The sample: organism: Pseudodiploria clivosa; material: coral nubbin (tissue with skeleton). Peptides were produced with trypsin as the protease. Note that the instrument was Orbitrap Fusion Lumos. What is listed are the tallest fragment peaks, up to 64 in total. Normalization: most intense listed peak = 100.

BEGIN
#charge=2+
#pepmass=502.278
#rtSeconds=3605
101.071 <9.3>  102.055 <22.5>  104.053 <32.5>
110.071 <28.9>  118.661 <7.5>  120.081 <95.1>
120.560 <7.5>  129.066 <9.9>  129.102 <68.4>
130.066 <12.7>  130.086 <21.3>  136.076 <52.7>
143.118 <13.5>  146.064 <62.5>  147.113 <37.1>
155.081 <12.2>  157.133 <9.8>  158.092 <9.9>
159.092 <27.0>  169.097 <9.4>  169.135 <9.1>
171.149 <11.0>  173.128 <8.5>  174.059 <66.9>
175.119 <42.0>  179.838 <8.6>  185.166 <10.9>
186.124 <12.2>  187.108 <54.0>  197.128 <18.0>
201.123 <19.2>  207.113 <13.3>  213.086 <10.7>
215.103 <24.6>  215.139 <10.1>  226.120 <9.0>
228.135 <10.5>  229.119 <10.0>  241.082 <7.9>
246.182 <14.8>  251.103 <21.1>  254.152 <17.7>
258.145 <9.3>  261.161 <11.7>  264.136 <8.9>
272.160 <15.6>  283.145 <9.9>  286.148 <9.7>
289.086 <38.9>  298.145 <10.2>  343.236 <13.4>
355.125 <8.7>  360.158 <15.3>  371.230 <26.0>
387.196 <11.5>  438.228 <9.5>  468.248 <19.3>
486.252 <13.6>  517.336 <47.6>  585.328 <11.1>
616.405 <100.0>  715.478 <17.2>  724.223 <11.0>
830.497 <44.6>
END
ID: (+42.01)-MDVVTAVVK
Match confidence: 99%
PTMs: acetylation on the N-terminus
Elemental formula: C44H78N10O14S
Bonds covered: 6 of 8
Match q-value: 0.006
Measured neutral mass: 1002.541 Da
Order not fixed by the main ion series: T5-V7
Fragment assignments: 104.053 = imm. M | 129.102 = y1-H2O | 130.086 = y1-NH3 | 146.064 = a1 | 147.113 = y1 | 174.059 = b1 | 246.182 = y2 | 254.152 = int(VTA-H2O) | 272.160 = int(VTA) | 289.086 = b2 | 360.158 = a3 | 371.230 = int(VVTA) | 517.336 = y5 | 616.405 = y6 | 715.478 = y7 | 830.497 = y8